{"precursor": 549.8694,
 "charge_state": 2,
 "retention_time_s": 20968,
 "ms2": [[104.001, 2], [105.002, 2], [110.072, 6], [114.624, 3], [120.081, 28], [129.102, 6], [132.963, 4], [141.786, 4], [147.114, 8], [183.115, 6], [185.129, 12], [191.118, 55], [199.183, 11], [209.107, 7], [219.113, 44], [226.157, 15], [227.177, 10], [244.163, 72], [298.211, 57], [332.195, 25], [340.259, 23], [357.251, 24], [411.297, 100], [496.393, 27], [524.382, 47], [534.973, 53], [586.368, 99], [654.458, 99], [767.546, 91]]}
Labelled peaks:
y1	147.114
y2	244.163
y3	357.251
y6	654.458
y7	767.546
b2	219.113
b3	332.195
y1-H2O	129.102
y2-H2O	226.157
a2	191.118
int. LA	185.129
int. LL-CO	199.183
int. LL	227.177
int. LLA	298.211
int. LLL	340.259
int. LLLA	411.297
F immonium	120.081
Interpretation: AFLLLALLPK (99%)
Formula: C56H95N11O11; Calculated mass: 1097.7213 Da; Precursor error: +2.7 ppm; Share of listed intensity explained: 72%; Neutral mass: 1097.724 Da; Stretches of unproven order: A1-F2, L5-L7

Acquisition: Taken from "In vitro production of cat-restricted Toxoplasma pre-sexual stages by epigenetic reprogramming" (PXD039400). The study's record names Homo sapiens and Toxoplasma gondii RH. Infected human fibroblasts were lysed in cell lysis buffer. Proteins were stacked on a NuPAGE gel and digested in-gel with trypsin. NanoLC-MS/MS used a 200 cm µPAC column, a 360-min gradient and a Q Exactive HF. Recorded for this sample: strain: RH AP2XII-1 mAID / AP2XI-2 mAID; material: infected human foreskin fibroblast cells; genotype: AP2XII-1 and AP2XI-2 conditional double knockdown (auxin-inducible degron); treatment: indole-3-acetic acid (AP2 depletion); time: 48 h; medium: DMEM with 10% fetal bovine serum. The sample was digested using trypsin. These spectra were measured on Q Exactive HF.